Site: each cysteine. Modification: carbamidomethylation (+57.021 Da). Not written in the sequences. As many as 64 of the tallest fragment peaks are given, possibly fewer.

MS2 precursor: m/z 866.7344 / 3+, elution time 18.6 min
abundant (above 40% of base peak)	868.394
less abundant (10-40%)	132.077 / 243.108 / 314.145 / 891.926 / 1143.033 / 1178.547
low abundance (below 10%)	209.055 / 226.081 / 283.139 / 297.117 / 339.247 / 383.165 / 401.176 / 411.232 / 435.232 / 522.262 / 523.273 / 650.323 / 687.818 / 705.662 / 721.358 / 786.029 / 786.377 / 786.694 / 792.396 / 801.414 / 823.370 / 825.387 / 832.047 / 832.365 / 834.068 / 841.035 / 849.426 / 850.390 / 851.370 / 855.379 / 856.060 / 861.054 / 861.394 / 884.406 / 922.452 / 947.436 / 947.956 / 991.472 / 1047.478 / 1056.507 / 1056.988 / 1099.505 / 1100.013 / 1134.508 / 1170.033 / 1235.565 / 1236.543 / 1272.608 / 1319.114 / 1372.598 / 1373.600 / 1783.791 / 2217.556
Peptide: NQASSEAQPGQKHGQEEAAQSPYR, 99%
Mass error: -1.6 ppm | Explained intensity: 48% | Protein match: F-box only protein 6 (FBXO6, Q9NRD1) | Residues: 264-287
Explained peaks: 435.232 -> y3 | 522.262 -> y4 | 650.323 -> y5 | 721.358 -> y6 | 792.396 -> y7 | 1178.547 -> y10 | 1235.565 -> y11 | 891.926 -> y16^2 | 991.472 -> y18^2 | 1099.505 -> y20^2 | 1143.033 -> y21^2 | 786.029 -> y22^3 | 243.108 -> b2 | 314.145 -> b3 | 401.176 -> b4 | 947.436 -> y17-NH3^2 | 1047.478 -> y19-NH3^2 | 1134.508 -> y21-NH3^2 | 1170.033 -> y22-NH3^2 | 226.081 -> b2-NH3 | 297.117 -> b3-NH3 | 383.165 -> b4-H2O | 861.054 -> precursor-NH3^3 | 283.139 -> internal QPG | 411.232 -> internal PGQK | 861.394 -> precursor-NH3^3 M+1 | 1100.013 -> y20^2 M+1

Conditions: Taxonomy: Homo sapiens. Conditions of this sample: extract: whole proteome; method: triplex SILAC (light/medium/heavy), basic reversed-phase fractionation, Q Exactive; silac mix: light lenalidomide 1 uM, medium lenalidomide 10 uM, heavy DMSO; fraction: 07. The digest was prepared with trypsin. The peptide ions were fragmented by HCD.